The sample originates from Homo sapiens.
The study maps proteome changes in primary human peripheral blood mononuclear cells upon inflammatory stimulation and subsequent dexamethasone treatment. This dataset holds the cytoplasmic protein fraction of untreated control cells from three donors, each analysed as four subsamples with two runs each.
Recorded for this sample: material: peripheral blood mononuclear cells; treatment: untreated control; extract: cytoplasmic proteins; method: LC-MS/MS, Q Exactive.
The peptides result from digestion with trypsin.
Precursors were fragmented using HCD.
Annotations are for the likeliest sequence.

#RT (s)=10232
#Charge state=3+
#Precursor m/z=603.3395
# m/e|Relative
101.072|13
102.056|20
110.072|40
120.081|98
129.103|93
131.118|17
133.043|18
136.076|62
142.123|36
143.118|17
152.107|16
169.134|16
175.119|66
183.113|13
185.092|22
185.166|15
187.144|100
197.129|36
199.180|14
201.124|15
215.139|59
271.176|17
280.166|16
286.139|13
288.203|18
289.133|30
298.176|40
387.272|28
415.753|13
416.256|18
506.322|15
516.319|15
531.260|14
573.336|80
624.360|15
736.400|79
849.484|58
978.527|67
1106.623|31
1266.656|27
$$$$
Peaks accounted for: E immonium 102.056, C(cam) immonium 133.043, Y immonium 136.076, y1 175.119, a2 187.144, b2-H2O 197.129, b2 215.139, y2-NH3 271.176, int. GEV 286.139, y2 288.203, int. C(cam)K 289.133, b3-H2O 298.176, y3 387.272, y4 516.319, int. LC(cam)KE 531.260, y5 573.336, y6 736.400, y7 849.484, y8 978.527, y9 1106.623, y10 1266.656
Top candidate: LTTLLC(cam)KELYGEVIR (99%)
Modifications: carbamidomethylation on C6 | Molecular formula: C81H138N20O24S | Precursor error: +2.9 ppm | Cleavages seen: 11 of 14 | Observed mass: 1806.997 Da